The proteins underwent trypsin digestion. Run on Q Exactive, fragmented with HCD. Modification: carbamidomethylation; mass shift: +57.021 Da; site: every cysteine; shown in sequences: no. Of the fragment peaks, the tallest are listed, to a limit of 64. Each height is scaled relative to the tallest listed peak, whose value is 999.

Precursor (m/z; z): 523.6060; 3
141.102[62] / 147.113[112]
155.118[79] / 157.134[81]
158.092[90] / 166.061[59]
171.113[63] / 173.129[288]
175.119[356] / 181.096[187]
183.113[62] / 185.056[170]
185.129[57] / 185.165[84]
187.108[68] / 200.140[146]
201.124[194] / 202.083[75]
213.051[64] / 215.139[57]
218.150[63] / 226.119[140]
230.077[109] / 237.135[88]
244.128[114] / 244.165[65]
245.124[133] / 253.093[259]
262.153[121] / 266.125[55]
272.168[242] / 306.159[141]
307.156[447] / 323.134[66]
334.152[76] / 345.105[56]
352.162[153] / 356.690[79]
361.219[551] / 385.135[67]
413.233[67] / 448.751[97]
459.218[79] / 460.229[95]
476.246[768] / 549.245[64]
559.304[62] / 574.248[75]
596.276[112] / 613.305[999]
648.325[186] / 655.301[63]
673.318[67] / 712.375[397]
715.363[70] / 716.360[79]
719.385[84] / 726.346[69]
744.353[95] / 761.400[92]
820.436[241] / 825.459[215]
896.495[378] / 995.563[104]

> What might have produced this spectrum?
DNDKTVALVHDVSR
Est. probability: 0.99

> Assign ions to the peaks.
int AL-CO (157.13), y1-NH3 (158.09), int VA (171.11), int TV-CO (173.13), y1 (175.12), int TV-H2O (183.11), int AL (185.13), int VS (187.11), int TV (201.12), a2 (202.08), b2-NH3 (213.05), b2 (230.08), int VH (237.14), int DK (244.13), y2-NH3 (245.12), int HD (253.09), y2 (262.15), y5++ (307.16), b3 (345.11), int VHD (352.16), y6++ (356.69), y3 (361.22), y7++ (413.23), y8++ (448.75), y4-NH3 (459.22), y4 (476.25), b5 (574.25), y5-NH3 (596.28), y5 (613.31), b6-H2O (655.30), b6 (673.32), y6 (712.38), a7 (716.36), b7-H2O (726.35), b7 (744.35), y7 (825.46), y8 (896.50), y9 (995.56)

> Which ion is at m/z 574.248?
You are looking at b5 at m/z 574.248, which corresponds to the first 5 residues (DNDKT), charge 1+.

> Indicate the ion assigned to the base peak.
m/z 613.305 is assigned as y5, that is, the last 5 residues (HDVSR), charge 1+.